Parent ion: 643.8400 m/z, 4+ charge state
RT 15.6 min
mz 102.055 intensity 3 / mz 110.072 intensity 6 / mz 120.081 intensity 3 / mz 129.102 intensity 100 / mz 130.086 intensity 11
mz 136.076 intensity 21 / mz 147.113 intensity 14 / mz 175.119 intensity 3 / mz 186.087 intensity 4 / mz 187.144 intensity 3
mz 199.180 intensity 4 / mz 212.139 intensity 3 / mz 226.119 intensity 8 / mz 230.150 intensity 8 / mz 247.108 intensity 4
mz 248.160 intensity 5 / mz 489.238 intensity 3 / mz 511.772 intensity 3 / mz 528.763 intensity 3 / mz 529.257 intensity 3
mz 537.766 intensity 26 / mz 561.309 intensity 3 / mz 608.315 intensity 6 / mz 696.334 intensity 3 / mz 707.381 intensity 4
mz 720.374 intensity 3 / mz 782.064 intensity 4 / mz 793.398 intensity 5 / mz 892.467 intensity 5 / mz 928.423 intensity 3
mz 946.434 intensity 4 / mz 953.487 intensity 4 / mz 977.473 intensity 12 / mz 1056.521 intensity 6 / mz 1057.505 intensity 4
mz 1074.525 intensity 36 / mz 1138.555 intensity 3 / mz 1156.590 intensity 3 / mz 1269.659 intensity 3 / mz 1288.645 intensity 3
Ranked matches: {"TKGQPREPQVYTLPPSREEMTK": 0.90}
Modified residues: none; Calculated mass: 2571.3115 Da; Precursor mass error: +7.5 ppm; Precursor neutral mass: 2571.331 Da; Order not fixed by the main ion series: T1-K2, G3-Q9, T12-L13, P15-M20
Fragment matches:
mz 102.055 intensity 3 = immonium E / mz 110.072 intensity 6 = ? / mz 120.081 intensity 3 = ? / mz 129.102 intensity 100 = y1-18 / mz 130.086 intensity 11 = y1-17
mz 136.076 intensity 21 = immonium Y / mz 147.113 intensity 14 = y1 / mz 175.119 intensity 3 = ? / mz 186.087 intensity 4 = int(GQ) / mz 187.144 intensity 3 = ?
mz 199.180 intensity 4 = ? / mz 212.139 intensity 3 = b2-18 / mz 226.119 intensity 8 = int(QP) / mz 230.150 intensity 8 = b2 / mz 247.108 intensity 4 = ?
mz 248.160 intensity 5 = y2 / mz 489.238 intensity 3 = y8^2+ / mz 511.772 intensity 3 = b9^2+ / mz 528.763 intensity 3 = y9-18^2+ / mz 529.257 intensity 3 = y9-17^2+
mz 537.766 intensity 26 = y9^2+ / mz 561.309 intensity 3 = b10^2+ / mz 608.315 intensity 6 = int(PREPQ) / mz 696.334 intensity 3 = int(PPSREE) / mz 707.381 intensity 4 = int(PREPQV)
mz 720.374 intensity 3 = ? / mz 782.064 intensity 4 = ? / mz 793.398 intensity 5 = ? / mz 892.467 intensity 5 = ? / mz 928.423 intensity 3 = ?
mz 946.434 intensity 4 = ? / mz 953.487 intensity 4 = ? / mz 977.473 intensity 12 = y8 / mz 1056.521 intensity 6 = y9-18 / mz 1057.505 intensity 4 = y9-17
mz 1074.525 intensity 36 = y9 / mz 1138.555 intensity 3 = ? / mz 1156.590 intensity 3 = ? / mz 1269.659 intensity 3 = ? / mz 1288.645 intensity 3 = y11

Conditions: The sample analysed here came from Homo sapiens. Primary blood mononuclear cells from several donors were inflammatory stimulated, and the secreted proteins in the supernatant were analysed. The sample: material: PBMC supernatant (secretome). The protease here was trypsin. Tandem mass spectra were obtained by HCD.